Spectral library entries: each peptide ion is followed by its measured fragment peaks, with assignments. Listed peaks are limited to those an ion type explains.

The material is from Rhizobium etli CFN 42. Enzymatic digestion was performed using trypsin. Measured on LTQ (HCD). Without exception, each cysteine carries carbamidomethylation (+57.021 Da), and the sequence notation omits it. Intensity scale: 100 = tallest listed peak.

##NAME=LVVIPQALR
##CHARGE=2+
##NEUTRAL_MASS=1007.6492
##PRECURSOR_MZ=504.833
# m/z	INTENSITY	assignment
584.352	100	y5
796.505	86	y7
185.165	60	a2
213.160	58	b2
312.229	36	b3
697.437	30	y6
292.680	21	y5^2+
175.119	19	y1
288.204	6	y2
567.327	5	y5-NH3
895.572	5	y8
Assignment confidence: 99%